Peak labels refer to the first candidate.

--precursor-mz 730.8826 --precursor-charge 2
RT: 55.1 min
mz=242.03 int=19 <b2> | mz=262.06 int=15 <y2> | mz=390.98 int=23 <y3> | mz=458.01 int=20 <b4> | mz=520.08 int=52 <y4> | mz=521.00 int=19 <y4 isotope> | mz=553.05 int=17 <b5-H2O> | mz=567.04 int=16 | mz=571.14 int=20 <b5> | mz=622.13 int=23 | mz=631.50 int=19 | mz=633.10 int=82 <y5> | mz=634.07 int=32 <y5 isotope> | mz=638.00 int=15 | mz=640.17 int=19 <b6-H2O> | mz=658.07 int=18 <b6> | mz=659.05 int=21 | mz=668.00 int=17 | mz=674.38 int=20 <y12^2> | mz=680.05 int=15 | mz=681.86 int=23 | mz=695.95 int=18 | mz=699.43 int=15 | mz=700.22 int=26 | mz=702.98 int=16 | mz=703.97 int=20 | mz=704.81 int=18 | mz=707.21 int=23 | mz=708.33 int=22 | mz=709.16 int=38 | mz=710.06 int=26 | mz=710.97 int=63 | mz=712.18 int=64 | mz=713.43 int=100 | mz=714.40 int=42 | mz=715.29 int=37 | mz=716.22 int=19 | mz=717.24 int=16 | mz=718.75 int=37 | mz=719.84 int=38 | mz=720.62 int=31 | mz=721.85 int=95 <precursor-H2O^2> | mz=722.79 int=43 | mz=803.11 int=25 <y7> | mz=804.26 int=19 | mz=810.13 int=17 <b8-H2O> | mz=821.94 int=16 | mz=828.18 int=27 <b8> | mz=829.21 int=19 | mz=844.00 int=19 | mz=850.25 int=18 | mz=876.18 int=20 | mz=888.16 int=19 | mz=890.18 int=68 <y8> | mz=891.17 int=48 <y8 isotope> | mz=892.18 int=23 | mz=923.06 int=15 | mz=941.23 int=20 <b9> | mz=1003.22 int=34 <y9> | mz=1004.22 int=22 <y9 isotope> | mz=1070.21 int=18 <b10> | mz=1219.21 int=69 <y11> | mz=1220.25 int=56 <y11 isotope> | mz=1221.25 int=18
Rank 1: LQSEISAVLEESR 0.99
Formula: C61H105N17O24 | Theoretical neutral mass: 1459.7518 Da | Error: -0.8 ppm | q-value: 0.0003 | Precursor neutral mass: 1459.751 Da

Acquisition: Digested with trypsin. Which fragmentation method? CID. Expect fragment mass errors of up to 0.5 m/z.